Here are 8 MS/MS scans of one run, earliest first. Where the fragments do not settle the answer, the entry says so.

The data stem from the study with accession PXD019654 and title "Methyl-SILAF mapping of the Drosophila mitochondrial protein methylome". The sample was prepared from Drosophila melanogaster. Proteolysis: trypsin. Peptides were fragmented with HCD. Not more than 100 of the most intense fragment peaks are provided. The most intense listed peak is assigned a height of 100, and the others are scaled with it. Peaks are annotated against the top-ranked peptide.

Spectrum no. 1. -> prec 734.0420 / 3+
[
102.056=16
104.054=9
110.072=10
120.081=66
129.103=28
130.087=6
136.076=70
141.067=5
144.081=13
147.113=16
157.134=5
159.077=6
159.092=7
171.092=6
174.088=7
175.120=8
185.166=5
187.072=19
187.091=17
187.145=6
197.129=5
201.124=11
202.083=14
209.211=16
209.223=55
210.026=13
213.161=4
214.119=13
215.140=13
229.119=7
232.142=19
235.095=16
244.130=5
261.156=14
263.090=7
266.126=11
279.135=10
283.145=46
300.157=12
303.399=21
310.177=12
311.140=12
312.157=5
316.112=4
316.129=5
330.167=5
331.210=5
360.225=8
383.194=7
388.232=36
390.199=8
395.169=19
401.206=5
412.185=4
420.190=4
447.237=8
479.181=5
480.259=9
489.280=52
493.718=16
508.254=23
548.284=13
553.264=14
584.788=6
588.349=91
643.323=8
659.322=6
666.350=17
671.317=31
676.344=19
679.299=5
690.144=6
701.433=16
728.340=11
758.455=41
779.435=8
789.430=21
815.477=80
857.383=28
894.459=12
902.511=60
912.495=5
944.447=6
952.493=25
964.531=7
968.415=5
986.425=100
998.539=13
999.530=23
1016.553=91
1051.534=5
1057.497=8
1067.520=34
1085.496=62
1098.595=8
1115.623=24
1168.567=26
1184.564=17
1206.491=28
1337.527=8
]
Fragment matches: 175.120 y1+, 232.142 y2+, 331.210 y3+, 388.232 y4+, 489.280 y5+, 588.349 y6+, 701.433 y7+, 758.455 y8+, 815.477 y9+, 902.511 y10+, 1016.553 y11+, 1115.623 y12+, 266.126 b3+, 395.169 b4+, 508.254 b5+, 671.317 b6+, 728.340 b7+, 857.383 b8+, 986.425 b9+, 493.718 b9++, 1085.496 b10+, 1184.564 b11+, 998.539 y11-H2O+, 999.530 y11-NH3+, 1098.595 y12-NH3+, 420.190 b8-H2O++, 968.415 b9-H2O+, 480.259 a5+, 643.323 a6+, 1057.497 a10+, 141.067 int. TG-H2O, 159.077 int. TG, 174.088 int. NS-CO, 185.166 int. IV-CO, 187.072 int. GE, 201.124 int. VT, 202.083 int. NS, 213.161 int. IV, 214.119 int. VN, 229.119 int. EV, 316.129 int. NSGG, 479.181 int. YGEE, 102.056 imm(E), 110.072 imm(H), 136.076 imm(Y)
Best candidate: AGHELYGEEVVNSGGIVTGVGR (prob. 99%)
Calculated monoisotopic mass: 2199.0920 Da | Error: +5.5 ppm | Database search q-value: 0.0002 | Protein: Probable methylcrotonoyl-CoA carboxylase beta chain, mitochondrial (Mccc2, Q9V9A7) | Specificity: one end was not made by the enzyme | Order not fixed by the main ion series: A1-H3

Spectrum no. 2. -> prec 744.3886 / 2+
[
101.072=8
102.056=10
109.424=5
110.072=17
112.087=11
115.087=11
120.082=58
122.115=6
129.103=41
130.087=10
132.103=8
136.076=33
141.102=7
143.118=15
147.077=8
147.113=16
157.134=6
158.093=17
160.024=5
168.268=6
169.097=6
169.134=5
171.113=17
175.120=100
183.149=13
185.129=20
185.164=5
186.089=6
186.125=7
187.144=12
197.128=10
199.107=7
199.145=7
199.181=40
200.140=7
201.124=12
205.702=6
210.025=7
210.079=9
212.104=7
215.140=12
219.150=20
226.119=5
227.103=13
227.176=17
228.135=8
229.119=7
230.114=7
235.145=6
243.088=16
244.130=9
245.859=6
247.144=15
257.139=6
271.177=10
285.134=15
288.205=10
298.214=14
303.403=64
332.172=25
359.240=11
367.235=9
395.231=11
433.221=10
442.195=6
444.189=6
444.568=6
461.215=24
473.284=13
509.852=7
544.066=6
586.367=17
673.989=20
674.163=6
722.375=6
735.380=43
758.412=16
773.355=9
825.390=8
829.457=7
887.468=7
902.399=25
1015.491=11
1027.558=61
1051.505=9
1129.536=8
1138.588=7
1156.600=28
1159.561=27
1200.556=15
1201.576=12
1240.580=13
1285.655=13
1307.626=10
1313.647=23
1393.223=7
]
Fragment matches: 175.120 y1+, 288.205 y2+, 359.240 y3+, 473.284 y4+, 586.367 y5+, 829.457 y7+, 1027.558 y9+, 1156.600 y10+, 332.172 b2+, 461.215 b3+, 773.355 b6+, 902.399 b7+, 1015.491 b8+, 1129.536 b9+, 1200.556 b10+, 1313.647 b11+, 158.093 y1-NH3+, 271.177 y2-NH3+, 1138.588 y10-H2O+, 444.189 b3-NH3+, 433.221 a3+, 1285.655 a11+, 735.380 precursor-H2O++, 442.195 int. EPTN, 102.056 imm(E), 112.087 imm(R-NH3), 120.082 imm(F)
Best candidate: (fo)-FREPTNEINALR (prob. 80%)

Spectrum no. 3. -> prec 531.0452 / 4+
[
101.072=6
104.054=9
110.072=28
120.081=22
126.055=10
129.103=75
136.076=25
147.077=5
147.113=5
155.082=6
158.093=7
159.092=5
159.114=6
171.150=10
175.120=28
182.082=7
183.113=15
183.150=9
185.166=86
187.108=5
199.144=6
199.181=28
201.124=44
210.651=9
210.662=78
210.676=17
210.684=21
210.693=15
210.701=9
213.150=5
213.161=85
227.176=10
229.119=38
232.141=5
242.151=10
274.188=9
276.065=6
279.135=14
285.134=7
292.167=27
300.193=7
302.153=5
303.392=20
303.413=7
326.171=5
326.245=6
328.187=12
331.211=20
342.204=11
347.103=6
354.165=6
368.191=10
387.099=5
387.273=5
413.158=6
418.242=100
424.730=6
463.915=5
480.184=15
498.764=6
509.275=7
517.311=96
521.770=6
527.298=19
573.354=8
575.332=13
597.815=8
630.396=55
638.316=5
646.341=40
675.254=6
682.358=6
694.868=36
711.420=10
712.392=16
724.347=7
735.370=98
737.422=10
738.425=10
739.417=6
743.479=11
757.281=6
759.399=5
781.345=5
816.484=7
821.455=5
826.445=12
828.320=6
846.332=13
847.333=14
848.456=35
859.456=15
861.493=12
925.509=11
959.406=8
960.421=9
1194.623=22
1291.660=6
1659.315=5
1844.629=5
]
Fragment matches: 175.120 y1+, 575.332 y4+, 712.392 y5+, 859.456 y6+, 498.764 y7++, 1194.623 y9+, 597.815 y9++, 646.341 y10++, 694.868 y11++, 229.119 b2+, 342.204 b3+, 158.093 y1-NH3+, 201.124 a2+, 292.167 int. PPP, 328.187 int. DLV, 110.072 imm(H), 120.081 imm(F), 136.076 imm(Y), 159.092 imm(W)
Best candidate: LDLVYKPPPTHFHWITR with an M+1 precursor (prob. 99%)
Calculated monoisotopic mass: 2119.1367 Da | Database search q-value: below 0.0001 | Protein: Small ribosomal subunit protein uS15m (bonsai, Q8WTC1) | Order not fixed by the main ion series: L1-D2, V4-K6, P9-T10, W14-T16

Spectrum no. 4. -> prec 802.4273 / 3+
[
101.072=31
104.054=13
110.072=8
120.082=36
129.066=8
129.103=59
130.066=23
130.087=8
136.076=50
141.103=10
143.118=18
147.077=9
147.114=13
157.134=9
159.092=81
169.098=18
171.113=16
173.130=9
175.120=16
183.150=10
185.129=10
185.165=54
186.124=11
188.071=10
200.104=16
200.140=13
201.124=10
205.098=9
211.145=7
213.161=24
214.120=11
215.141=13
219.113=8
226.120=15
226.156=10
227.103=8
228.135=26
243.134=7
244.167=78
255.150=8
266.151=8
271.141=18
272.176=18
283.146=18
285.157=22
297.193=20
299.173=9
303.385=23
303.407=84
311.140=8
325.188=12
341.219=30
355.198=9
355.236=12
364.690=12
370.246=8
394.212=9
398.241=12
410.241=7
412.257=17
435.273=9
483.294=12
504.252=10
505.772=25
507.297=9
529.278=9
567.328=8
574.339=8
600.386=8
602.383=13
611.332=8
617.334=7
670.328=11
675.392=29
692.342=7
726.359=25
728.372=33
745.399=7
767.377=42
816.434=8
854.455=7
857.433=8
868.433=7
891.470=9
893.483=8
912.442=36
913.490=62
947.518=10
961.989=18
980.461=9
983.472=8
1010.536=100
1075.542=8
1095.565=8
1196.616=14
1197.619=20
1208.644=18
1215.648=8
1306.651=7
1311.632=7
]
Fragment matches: 147.114 y1+, 244.167 y2+, 504.252 y4+, 617.334 y5+, 745.399 y6+, 816.434 y7+, 913.490 y8+, 1010.536 y9+, 505.772 y9++, 1196.616 y10+, 1311.632 y11+, 213.161 b2+, 341.219 b3+, 412.257 b4+, 483.294 b5+, 1208.644 b11+, 129.103 y1-H2O+, 130.087 y1-NH3+, 226.156 y2-H2O+, 355.198 y3-H2O+, 728.372 y6-NH3+, 364.690 y6-NH3++, 868.433 y14-H2O++, 185.165 a2+, 266.151 int. PPA, 271.141 int. QAA, 297.193 int. PAK, 299.173 int. VQA, 394.212 int. PPAQ, 410.241 int. PAQI, 507.297 int. PPAQI, 611.332 int. PAKQW, 670.328 int. PAQIME, 726.359 int. PAKQWD, 101.072 imm(Q), 104.054 imm(M), 159.092 imm(W), 1197.619 y10+ M+1
Best candidate: LVQAAPAKQWDWPPAQIMEPK with an M+1 precursor (prob. 99%)
Calculated monoisotopic mass: 2403.2409 Da | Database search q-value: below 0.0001 | Protein: NADH dehydrogenase (Ubiquinone) 13 kDa B subunit (ND-13B, Q9VTB4) | Order not fixed by the main ion series: L1-V2, P6-W10, M18-E19

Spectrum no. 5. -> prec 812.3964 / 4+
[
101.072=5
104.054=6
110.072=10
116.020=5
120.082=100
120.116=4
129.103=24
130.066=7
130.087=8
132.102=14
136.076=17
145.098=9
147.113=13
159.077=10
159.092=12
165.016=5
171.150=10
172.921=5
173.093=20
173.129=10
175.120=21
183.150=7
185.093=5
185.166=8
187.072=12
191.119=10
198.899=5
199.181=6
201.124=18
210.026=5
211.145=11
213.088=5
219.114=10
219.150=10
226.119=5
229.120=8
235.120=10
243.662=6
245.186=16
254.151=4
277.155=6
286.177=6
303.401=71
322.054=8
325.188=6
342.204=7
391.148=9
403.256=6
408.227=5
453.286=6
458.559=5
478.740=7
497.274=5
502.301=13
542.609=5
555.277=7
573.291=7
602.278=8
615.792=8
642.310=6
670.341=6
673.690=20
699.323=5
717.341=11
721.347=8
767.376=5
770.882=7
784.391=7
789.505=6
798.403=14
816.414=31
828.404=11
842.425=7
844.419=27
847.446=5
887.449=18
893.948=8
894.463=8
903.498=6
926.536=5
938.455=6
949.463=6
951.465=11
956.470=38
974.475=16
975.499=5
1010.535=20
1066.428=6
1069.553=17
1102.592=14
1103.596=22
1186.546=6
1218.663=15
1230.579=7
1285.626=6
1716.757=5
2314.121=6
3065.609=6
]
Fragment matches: 175.120 y1+, 502.301 y4+, 721.347 y12++, 770.882 y13++, 844.419 y14++, 893.948 y15++, 951.465 y16++, 219.114 b2+, 828.404 b9+, 1230.579 b13+, 615.792 b13++, 1285.626 y23-NH3++, 191.119 a2+, 104.054 imm(M), 110.072 imm(H), 120.082 imm(F)
Best candidate: FAAGSSHAVTSVDLDVFVNPDNRPMDLVDR with an M+2 precursor (prob. 90%)
Calculated monoisotopic mass: 3243.5619 Da | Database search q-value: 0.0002 | Protein: LD24471p (LD24471, O77477) | Order not fixed by the main ion series: F1-A2, A3-V9, T10-D13, N19-D26, L27-D29

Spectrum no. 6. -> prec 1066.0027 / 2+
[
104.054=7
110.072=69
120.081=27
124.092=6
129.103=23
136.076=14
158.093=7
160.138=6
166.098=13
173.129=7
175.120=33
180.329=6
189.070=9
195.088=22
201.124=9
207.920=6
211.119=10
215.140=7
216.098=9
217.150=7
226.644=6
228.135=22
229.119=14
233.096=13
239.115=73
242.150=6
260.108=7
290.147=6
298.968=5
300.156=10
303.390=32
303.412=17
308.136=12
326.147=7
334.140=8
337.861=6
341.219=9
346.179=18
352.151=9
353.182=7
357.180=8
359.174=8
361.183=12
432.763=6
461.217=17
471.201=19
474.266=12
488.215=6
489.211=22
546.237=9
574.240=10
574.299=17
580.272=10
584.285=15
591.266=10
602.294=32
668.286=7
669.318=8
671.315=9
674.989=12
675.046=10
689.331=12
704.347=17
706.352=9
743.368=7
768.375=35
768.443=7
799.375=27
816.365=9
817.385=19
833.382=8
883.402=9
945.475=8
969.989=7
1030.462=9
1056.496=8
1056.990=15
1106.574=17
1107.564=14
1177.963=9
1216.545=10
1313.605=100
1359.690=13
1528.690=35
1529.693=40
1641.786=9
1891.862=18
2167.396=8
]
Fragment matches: 175.120 y1+, 290.147 y2+, 361.183 y3+, 474.266 y4+, 768.375 y6+, 883.402 y7+, 1030.462 y8+, 1216.545 y9+, 1313.605 y10+, 1528.690 y12+, 1641.786 y13+, 1891.862 y15+, 239.115 b2+, 326.147 b3+, 489.211 b4+, 602.294 b5+, 689.331 b6+, 817.385 b7+, 158.093 y1-NH3+, 308.136 b3-H2O+, 471.201 b4-H2O+, 584.285 b5-H2O+, 671.315 b6-H2O+, 799.375 b7-H2O+, 211.119 a2+, 461.217 a4+, 574.299 a5+, 1056.496 precursor-H2O++, 1056.990 precursor-NH3++, 173.129 int. IS-CO, 201.124 int. IS, 216.098 int. SQ, 300.156 int. LAD, 334.140 int. TSY-H2O, 352.151 int. TSY, 546.237 int. PWFD, 104.054 imm(M), 110.072 imm(H), 120.081 imm(F), 136.076 imm(Y), 1529.693 y12+ M+1
Best candidate: HTSYISQPWFDMYLADR with an M+1 precursor (prob. 99%)
Calculated monoisotopic mass: 2128.9677 Da | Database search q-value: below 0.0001 | Protein: SD01848p (CPT2, Q8MQY1) | Order not fixed by the main ion series: H1-T2, M12-Y13

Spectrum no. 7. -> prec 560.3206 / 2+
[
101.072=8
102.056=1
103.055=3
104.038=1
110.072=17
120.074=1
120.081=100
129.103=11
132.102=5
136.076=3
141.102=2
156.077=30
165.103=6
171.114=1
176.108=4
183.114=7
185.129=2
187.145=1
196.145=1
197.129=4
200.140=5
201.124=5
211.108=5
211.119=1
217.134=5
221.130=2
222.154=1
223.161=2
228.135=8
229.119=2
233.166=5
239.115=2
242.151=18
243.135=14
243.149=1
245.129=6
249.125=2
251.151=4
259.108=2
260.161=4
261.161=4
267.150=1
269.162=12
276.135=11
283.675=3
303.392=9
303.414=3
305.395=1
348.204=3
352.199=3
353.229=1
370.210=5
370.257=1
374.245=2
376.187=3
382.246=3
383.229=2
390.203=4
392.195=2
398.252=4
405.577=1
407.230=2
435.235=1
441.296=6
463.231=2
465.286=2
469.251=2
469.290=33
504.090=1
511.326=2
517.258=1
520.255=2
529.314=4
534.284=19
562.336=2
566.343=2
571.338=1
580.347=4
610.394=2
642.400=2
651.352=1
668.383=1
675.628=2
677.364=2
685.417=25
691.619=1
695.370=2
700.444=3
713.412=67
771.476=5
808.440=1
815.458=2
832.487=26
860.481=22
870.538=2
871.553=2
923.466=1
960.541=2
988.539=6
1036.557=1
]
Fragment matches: 132.102 y1+, 260.161 y2+, 407.230 y3+, 651.352 y5+, 398.252 b4+, 469.290 b5+, 566.343 b6+, 283.675 b6++, 713.412 b7+, 860.481 b8+, 988.539 b9+, 242.151 y2-H2O+, 243.135 y2-NH3+, 390.203 y3-NH3+, 211.119 b2-NH3+, 348.204 b7-H2O++, 370.257 a4+, 441.296 a5+, 685.417 a7+, 832.487 a8+, 960.541 a9+, 171.114 int. GI, 185.129 int. IA, 217.134 int. PF-CO, 245.129 int. PF, 276.135 int. FQ, 392.195 int. PFF, 520.255 int. PFFQ, 101.072 imm(Q), 120.081 imm(F)
Best candidate: RAGIAPFFQL (prob. 99%)
Calculated monoisotopic mass: 1118.6237 Da | Error: +2.7 ppm | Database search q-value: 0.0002 | Specificity: one end was not made by the enzyme | Order not fixed by the main ion series: R1-I4

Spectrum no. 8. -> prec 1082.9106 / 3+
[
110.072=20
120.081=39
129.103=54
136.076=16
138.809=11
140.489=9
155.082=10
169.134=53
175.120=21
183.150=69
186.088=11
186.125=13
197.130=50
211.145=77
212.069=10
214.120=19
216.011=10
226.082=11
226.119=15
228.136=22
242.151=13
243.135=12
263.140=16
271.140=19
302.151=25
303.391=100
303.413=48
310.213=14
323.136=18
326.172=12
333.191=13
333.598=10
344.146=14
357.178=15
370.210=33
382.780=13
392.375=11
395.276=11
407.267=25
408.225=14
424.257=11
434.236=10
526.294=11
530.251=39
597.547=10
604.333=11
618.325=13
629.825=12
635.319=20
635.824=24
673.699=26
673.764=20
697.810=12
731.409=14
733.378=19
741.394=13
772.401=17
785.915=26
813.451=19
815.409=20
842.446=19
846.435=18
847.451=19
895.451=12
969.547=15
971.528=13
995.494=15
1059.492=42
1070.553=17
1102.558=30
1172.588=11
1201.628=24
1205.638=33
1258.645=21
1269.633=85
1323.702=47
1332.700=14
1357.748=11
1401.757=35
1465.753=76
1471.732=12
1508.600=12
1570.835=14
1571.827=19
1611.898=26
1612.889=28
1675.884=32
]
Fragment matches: 175.120 y1+, 333.191 y3+, 434.236 y4+, 815.409 y7+, 1059.492 y9+, 530.251 y9++, 1172.588 y10+, 1269.633 y11+, 635.319 y11++, 1465.753 y13+, 733.378 y13++, 1675.884 y15+, 618.325 b5+, 731.409 b6+, 846.435 b7+, 1102.558 b10+, 1201.628 b11+, 1258.645 b12+, 629.825 b12++, 1570.835 b15+, 785.915 b15++, 995.494 y9-CH4SO+, 1205.638 y11-CH4SO+, 1401.757 y13-CH4SO+, 1611.898 y15-CH4SO+, 271.140 int. GVN, 310.213 int. VPI, 357.178 int. NEI, 370.210 int. VGVN, 407.267 int. VPIP, 424.257 int. NVPI, 120.081 imm(F), 635.824 y11++ M+1, 1571.827 b15+ M+1, 1612.889 y15-CH4SO+ M+1
Best candidate: KFVNEIDAGQVGVNVPIPVPLPM(ox)FSFTGTR with an M+1 precursor (prob. 98%)
Calculated monoisotopic mass: 3244.6955 Da | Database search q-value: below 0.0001 | Order not fixed by the main ion series: K1-E5, A8-Q10, V13-V15, P16-I17, P18-V19, P22-M23, F24-F26, G28-T29